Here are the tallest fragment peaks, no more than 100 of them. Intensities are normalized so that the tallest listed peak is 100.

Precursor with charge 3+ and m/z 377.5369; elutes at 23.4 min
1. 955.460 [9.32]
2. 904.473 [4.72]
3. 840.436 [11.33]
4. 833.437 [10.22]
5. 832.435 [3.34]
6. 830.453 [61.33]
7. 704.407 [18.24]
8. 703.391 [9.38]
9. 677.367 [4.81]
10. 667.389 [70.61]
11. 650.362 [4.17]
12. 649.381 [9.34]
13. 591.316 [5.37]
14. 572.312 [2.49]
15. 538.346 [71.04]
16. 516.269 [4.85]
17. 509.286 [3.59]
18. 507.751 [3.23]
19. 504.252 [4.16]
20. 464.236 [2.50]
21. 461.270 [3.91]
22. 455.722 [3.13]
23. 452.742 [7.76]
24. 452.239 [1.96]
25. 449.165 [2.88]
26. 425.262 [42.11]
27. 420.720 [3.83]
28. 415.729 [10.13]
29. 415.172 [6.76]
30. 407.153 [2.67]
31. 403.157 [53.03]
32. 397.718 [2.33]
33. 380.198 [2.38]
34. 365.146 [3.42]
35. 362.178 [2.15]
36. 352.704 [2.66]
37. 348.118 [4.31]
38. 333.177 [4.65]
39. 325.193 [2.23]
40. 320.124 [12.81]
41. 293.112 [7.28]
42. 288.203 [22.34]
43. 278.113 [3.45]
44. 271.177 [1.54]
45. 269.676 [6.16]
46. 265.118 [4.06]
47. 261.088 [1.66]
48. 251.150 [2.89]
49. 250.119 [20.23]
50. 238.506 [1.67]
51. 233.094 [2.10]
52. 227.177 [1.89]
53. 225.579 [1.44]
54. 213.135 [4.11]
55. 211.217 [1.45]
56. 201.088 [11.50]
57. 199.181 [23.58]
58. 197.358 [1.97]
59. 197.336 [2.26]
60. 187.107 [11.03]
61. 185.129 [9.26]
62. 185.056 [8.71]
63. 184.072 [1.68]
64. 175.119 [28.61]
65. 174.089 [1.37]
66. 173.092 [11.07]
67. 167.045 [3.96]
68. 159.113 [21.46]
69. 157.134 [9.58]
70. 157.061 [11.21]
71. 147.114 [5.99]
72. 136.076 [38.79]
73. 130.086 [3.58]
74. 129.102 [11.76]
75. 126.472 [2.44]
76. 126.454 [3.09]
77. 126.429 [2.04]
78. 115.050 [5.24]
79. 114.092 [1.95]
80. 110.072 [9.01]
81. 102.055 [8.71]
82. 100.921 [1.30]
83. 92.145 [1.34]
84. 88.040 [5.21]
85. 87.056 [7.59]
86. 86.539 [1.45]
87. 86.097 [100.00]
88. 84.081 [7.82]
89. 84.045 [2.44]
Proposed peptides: {"VSNYELHIR": 0.99}
Elemental formula: C50H79N15O15
Precursor mass error: +0.8 ppm
Share of listed intensity explained: 62%
Cleavages seen: 8 of 8
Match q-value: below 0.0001
Precursor neutral mass: 1129.589 Da
Order not shown by the fragments: none
Peak identities: 84.045 is imm(E-H2O) | 86.097 is imm(L/I) | 87.056 is imm(N) | 102.055 is imm(E) | 110.072 is imm(H) | 136.076 is imm(Y) | 159.113 is a2 | 175.119 is y1 | 187.107 is b2 | 213.135 is y3^2+ | 250.119 is NY-CO internal | 251.150 is LH internal | 265.118 is YE-CO internal | 269.676 is y4^2+ | 271.177 is y2-NH3 | 278.113 is NY internal | 288.203 is y2 | 293.112 is YE internal | 325.193 is y5-H2O^2+ | 365.146 is SNY internal | 407.153 is NYE internal | 415.729 is y6^2+ | 425.262 is y3 | 464.236 is y7-NH3^2+ | 507.751 is y8-NH3^2+ | 516.269 is y8^2+ | 538.346 is y4 | 649.381 is y5-H2O | 650.362 is y5-NH3 | 667.389 is y5 | 830.453 is y6

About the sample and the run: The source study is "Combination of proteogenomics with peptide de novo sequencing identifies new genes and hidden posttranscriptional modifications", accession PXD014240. The sample derives from Sordaria macrospora. The sample: strain: R19027 (wild type); genotype: wild type; genome: PRJNA391581; material: mycelium; time: 7 days; medium: BMM liquid medium; method: trypsin digestion, pH 8. Proteolytic enzyme: trypsin.